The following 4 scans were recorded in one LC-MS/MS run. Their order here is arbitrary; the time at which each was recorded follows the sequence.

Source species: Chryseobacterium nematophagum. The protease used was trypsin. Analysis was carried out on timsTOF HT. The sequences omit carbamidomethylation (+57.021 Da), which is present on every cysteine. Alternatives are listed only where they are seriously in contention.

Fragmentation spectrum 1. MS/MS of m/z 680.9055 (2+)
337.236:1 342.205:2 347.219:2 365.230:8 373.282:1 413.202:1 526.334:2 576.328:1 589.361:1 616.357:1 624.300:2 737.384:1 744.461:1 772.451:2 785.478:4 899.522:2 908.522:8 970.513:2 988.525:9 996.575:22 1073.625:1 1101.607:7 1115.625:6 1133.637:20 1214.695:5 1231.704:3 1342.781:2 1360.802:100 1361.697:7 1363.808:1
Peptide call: KVHPNPVTDILK [very strong]
Marked peaks:
337.236 1 a3
342.205 2 internal DIL
347.219 2 b3-H2O
365.230 8 b3
373.282 1 y3
413.202 1 internal PVTD
526.334 2 unknown
576.328 1 b5
589.361 1 y5
616.357 1 unknown
624.300 2 internal PNPVTD
737.384 1 unknown
744.461 1 unknown
772.451 2 b7
785.478 4 y7
899.522 2 y8
908.522 8 unknown
970.513 2 b9-H2O
988.525 9 b9
996.575 22 y9
1073.625 1 unknown
1101.607 7 b10
1115.625 6 y10-H2O
1133.637 20 y10
1214.695 5 b11
1231.704 3 unknown
1342.781 2 unknown
1360.802 100 prec
1361.697 7 unknown
1363.808 1 unknown
Retention time: 30.8 min

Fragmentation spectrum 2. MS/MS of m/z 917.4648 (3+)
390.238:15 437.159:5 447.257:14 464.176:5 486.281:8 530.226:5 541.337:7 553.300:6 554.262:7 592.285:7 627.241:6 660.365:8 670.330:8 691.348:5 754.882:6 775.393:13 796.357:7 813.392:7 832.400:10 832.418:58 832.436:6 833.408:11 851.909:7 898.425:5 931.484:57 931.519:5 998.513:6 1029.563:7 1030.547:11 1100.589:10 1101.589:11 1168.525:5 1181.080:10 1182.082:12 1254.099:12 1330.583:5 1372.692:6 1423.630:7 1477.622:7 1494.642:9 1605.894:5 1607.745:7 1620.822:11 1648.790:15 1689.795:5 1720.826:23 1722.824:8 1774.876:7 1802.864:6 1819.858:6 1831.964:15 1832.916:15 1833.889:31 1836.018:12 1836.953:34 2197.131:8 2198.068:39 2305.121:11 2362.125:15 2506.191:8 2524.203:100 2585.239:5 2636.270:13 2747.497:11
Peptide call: IIYYSDNFLKDYNAVVGN[Deamidated]NVSVNK [strong]
Marked peaks:
390.238 15 b3
437.159 5 unknown
447.257 14 y4
464.176 5 internal SDNF
486.281 8 unknown
530.226 5 unknown
541.337 7 unknown
553.300 6 b4
554.262 7 unknown
592.285 7 unknown
627.241 6 unknown
660.365 8 y6
670.330 8 unknown
691.348 5 unknown
754.882 6 unknown
775.393 13 y7
796.357 7 unknown
813.392 7 unknown
832.400 10 unknown
832.418 58 y8
832.436 6 unknown
833.408 11 unknown
851.909 7 b14-H2O++
898.425 5 unknown
931.484 57 y9
931.519 5 unknown
998.513 6 y18++
1029.563 7 unknown
1030.547 11 y10
1100.589 10 unknown
1101.589 11 y11
1168.525 5 unknown
1181.080 10 y21++
1182.082 12 unknown
1254.099 12 y22-NH3++
1330.583 5 unknown
1372.692 6 b11
1423.630 7 unknown
1477.622 7 unknown
1494.642 9 unknown
1605.894 5 unknown
1607.745 7 unknown
1620.822 11 unknown
1648.790 15 unknown
1689.795 5 unknown
1720.826 23 b14
1722.824 8 unknown
1774.876 7 unknown
1802.864 6 b15-NH3
1819.858 6 unknown
1831.964 15 unknown
1832.916 15 unknown
1833.889 31 unknown
1836.018 12 unknown
1836.953 34 unknown
2197.131 8 unknown
2198.068 39 y20
2305.121 11 unknown
2362.125 15 unknown
2506.191 8 y22-H2O
2524.203 100 y22
2585.239 5 unknown
2636.270 13 unknown
2747.497 11 unknown
Retention time: 49.9 min

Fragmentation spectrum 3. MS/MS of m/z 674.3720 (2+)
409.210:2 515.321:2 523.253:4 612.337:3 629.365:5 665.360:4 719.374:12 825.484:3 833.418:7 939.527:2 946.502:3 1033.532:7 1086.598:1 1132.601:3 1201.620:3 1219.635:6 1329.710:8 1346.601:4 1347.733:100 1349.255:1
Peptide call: KSVSLNPVNFDK [very strong]
Marked peaks:
409.210 2 y3
515.321 2 b5
523.253 4 y4
612.337 3 b6-NH3
629.365 5 b6
665.360 4 prec-H2O++
719.374 12 y6
825.484 3 b8
833.418 7 y7
939.527 2 b9
946.502 3 y8
1033.532 7 y9
1086.598 1 b10
1132.601 3 y10
1201.620 3 b11
1219.635 6 y11
1329.710 8 unknown
1346.601 4 unknown
1347.733 100 prec
1349.255 1 unknown
Retention time: 32.0 min

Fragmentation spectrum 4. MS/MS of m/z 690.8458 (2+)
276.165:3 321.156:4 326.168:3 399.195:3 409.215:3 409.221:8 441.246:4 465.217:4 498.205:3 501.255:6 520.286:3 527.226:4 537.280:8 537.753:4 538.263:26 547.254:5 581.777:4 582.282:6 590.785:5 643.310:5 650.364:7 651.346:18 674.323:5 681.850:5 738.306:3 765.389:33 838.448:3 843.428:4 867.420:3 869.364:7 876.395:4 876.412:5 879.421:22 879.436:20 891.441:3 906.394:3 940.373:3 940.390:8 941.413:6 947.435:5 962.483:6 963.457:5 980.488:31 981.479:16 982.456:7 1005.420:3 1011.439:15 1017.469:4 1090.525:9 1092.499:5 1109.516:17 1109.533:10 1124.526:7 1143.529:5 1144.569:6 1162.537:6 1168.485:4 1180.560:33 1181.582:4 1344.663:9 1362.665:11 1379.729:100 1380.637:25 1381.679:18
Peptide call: SLAQ[Deamidated]TNNIQ[Deamidated]AYR [strong]; SLAQ[Deamidated]TNN[Deamidated]IQAYR [very weak]
The doubt is over which residue is modified.
Marked peaks for the leading candidate:
276.165 3 unknown
321.156 4 y2-NH3
326.168 3 unknown
399.195 3 unknown
409.215 3 unknown
409.221 8 y3
441.246 4 unknown
465.217 4 unknown
498.205 3 unknown
501.255 6 unknown
520.286 3 unknown
527.226 4 unknown
537.280 8 unknown
537.753 4 unknown
538.263 26 y4
547.254 5 unknown
581.777 4 y10-H2O++
582.282 6 y10-H2O++ isotope
590.785 5 y10++
643.310 5 unknown
650.364 7 unknown
651.346 18 y5
674.323 5 unknown
681.850 5 unknown
738.306 3 unknown
765.389 33 y6
838.448 3 unknown
843.428 4 b8
867.420 3 unknown
869.364 7 unknown
876.395 4 unknown
876.412 5 unknown
879.421 22 unknown
879.436 20 y7
891.441 3 unknown
906.394 3 unknown
940.373 3 unknown
940.390 8 unknown
941.413 6 unknown
947.435 5 unknown
962.483 6 y8-H2O
963.457 5 y8-NH3
980.488 31 y8
981.479 16 unknown
982.456 7 unknown
1005.420 3 unknown
1011.439 15 unknown
1017.469 4 unknown
1090.525 9 unknown
1092.499 5 y9-NH3
1109.516 17 y9
1109.533 10 unknown
1124.526 7 unknown
1143.529 5 unknown
1144.569 6 unknown
1162.537 6 y10-H2O
1168.485 4 unknown
1180.560 33 y10
1181.582 4 unknown
1344.663 9 unknown
1362.665 11 unknown
1379.729 100 unknown
1380.637 25 unknown
1381.679 18 unknown
Retention time: 30.5 min